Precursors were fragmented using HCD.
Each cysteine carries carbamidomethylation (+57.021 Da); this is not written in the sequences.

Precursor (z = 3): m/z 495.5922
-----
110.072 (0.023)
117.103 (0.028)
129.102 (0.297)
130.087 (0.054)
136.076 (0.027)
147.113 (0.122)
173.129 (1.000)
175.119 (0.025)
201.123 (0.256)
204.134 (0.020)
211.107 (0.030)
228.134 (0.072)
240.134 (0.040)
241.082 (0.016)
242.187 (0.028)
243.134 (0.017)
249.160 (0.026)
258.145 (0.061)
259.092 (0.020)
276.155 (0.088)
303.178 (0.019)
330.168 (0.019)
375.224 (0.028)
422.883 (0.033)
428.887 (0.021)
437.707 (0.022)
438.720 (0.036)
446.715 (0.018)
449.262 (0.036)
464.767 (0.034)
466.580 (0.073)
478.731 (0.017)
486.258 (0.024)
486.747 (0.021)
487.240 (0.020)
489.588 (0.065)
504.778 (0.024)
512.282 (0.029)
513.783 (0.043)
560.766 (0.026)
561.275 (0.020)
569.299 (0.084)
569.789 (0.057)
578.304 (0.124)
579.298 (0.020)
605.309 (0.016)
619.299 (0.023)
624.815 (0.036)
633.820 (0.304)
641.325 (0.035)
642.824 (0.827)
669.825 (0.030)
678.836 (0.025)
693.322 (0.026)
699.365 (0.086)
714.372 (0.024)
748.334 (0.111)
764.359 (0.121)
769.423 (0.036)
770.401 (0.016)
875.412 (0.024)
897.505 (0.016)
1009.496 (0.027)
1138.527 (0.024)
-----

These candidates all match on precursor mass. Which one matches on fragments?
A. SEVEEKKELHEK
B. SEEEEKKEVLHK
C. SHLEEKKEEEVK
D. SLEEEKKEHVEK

Option: D; peptide: SLEEEKKEHVEK.

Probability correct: 99%
Fragment assignments:
110.072 → imm. H
129.102 → y1-H2O
130.087 → y1-NH3
147.113 → y1
173.129 → a2
201.123 → b2
241.082 → internal EE-H2O
243.134 → internal LE
258.145 → y2-H2O
259.092 → internal EE
276.155 → y2
330.168 → b3
375.224 → y3
428.887 → y10+++
449.262 → y7++
466.580 → y11+++
478.731 → b8-NH3++
489.588 → precursor-H2O+++
504.778 → y8-H2O++
512.282 → y4
513.783 → y8++
569.299 → y9-H2O++
569.789 → y9-NH3++
578.304 → y9++
605.309 → b10++
633.820 → y10-H2O++
641.325 → y5
642.824 → y10++
669.825 → b11++
699.365 → y11++
769.423 → y6